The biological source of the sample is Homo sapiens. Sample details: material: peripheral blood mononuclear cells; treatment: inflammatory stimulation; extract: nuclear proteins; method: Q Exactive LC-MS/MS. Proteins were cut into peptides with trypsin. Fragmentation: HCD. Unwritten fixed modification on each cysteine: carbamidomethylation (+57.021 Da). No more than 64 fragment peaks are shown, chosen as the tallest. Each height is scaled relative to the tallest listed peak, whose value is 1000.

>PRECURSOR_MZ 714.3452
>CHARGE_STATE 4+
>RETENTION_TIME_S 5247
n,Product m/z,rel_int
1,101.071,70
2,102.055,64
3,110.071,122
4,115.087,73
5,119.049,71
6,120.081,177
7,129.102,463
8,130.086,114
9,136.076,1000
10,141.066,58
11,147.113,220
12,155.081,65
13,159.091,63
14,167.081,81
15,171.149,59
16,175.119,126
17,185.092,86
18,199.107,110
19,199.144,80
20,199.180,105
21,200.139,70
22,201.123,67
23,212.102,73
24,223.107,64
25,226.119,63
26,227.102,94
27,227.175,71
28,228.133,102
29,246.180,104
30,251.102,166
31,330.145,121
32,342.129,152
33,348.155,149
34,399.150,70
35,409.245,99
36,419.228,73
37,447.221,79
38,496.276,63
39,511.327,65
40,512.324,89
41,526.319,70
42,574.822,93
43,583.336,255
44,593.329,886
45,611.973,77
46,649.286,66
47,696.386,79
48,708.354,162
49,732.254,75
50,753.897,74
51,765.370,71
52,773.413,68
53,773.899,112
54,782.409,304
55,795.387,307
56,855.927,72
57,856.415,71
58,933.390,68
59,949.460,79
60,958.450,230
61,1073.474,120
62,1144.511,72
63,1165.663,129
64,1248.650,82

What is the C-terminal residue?
Lysine, K.

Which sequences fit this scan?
{"TPLRDKLNINPEDGM(ox)ADYSDPSYVK": "99%"}

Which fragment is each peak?
* 102.055 = E immonium
* 129.102 = y1-H2O
* 130.086 = y1-NH3
* 136.076 = Y immonium
* 147.113 = y1
* 167.081 = PS-H2O internal
* 185.092 = PS internal
* 199.107 = b2
* 200.139 = LN-CO internal
* 212.102 = NP internal
* 223.107 = YS-CO internal
* 227.102 = PE internal
* 228.133 = LN internal
* 246.180 = y2
* 251.102 = YS internal
* 330.145 = PSY-H2O internal
* 342.129 = PED internal
* 348.155 = PSY internal
* 399.150 = PEDG internal
* 409.245 = y3
* 447.221 = PSYV internal
* 496.276 = y4
* 526.319 = b9++
* 574.822 = b10-NH3++
* 583.336 = b10++
* 593.329 = y5
* 696.386 = b12++
* 708.354 = y6
* 753.897 = b13++
* 773.899 = b14-NH3++
* 782.409 = b14++
* 795.387 = y7
* 855.927 = b15++
* 958.450 = y8
* 1073.474 = y9
* 1144.511 = y10
* 1165.663 = b10

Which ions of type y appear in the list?
y1, y2, y3, y4, y5, y6, y7, y8, y9 and y10.

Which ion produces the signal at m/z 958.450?
The peak at m/z 958.450 is the ion y8, which here means the last 8 residues (YSDPSYVK), charge 1+.